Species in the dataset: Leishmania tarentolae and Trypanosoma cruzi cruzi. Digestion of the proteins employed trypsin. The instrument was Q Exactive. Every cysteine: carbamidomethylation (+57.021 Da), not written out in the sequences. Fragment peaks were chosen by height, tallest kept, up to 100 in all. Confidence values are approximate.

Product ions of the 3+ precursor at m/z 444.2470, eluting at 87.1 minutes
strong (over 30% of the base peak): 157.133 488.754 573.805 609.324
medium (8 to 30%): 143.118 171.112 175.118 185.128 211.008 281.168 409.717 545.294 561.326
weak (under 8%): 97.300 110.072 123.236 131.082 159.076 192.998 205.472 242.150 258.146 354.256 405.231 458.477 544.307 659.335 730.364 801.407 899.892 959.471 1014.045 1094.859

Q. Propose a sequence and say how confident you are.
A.
* LAGISAAADVMRR 99%

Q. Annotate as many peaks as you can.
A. y11^2 573.805 | y12^2 609.324 | y9^2 488.754 | a2 157.133 | b2 185.128 | int(GI-CO) 143.118 | y1 175.118 | y4^2 281.168 | y4 561.326 | y7^2 409.717 | y10^2 545.294 | int(GI) 171.112 | b3 242.150 | y7-NH3 801.407 | y5-NH3 659.335 | y9-NH3 959.471 | y6-NH3 730.364 | int(SA) 159.076 | int(GIS) 258.146 | int(SA-CO) 131.082 | y4-NH3 544.307

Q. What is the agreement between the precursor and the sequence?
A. The deviation from the calculated m/z of 444.2468 is +0.4 ppm.

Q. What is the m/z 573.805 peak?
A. It is y11^2 at m/z 573.805: the last 11 residues (GISAAADVMRR), charge 2+.

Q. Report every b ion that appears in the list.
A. b2 and b3.